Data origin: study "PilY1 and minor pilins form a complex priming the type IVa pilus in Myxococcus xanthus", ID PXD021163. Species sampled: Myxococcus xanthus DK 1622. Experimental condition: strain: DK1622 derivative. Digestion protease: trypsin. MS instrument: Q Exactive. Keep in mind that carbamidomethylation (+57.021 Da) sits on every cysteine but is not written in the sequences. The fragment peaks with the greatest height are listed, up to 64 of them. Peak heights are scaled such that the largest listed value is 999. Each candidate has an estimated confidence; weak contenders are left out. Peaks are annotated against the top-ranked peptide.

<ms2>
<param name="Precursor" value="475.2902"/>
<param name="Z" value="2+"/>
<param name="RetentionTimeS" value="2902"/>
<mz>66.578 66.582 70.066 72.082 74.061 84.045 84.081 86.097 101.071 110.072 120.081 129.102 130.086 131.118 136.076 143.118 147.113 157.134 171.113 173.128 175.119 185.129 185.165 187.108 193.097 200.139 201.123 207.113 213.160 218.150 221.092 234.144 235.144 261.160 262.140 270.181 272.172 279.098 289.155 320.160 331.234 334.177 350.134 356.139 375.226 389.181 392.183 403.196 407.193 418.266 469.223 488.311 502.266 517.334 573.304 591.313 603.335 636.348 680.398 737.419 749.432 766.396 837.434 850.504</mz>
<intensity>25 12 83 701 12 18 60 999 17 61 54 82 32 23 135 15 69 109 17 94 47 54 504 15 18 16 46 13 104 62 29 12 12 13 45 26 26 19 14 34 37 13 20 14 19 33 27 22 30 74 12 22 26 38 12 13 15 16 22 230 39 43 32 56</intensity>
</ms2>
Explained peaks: {"147.113": "y_1", "218.150": "y_2", "331.234": "y_3", "418.266": "y_4", "517.334": "y_5", "680.398": "y_6", "737.419": "y_7", "850.504": "y_8", "213.160": "b_2", "270.181": "b_3", "129.102": "y_1-H2O", "130.086": "y_1-NH3", "200.139": "y_2-H2O", "201.123": "y_2-NH3", "185.165": "a_2", "143.118": "int LG-CO", "157.134": "int LA-CO", "171.113": "int LG", "185.129": "int LA", "187.108": "int VS", "193.097": "int GY-CO", "221.092": "int GY", "320.160": "int GYV", "334.177": "int LGY", "407.193": "int GYVS", "72.082": "imm. V", "84.081": "imm. K-NH3", "86.097": "imm. L/I", "136.076": "imm. Y"}
Putative peptide: VLGYVSLAK
Confidence: secure
PTMs: none
Chemical formula: C45H76N10O12
Monoisotopic mass: 948.5644 Da
Precursor error: +1.5 ppm
Cleavages seen: 8 of 8
Measured neutral mass: 948.566 Da
Residues whose order the peaks leave open: none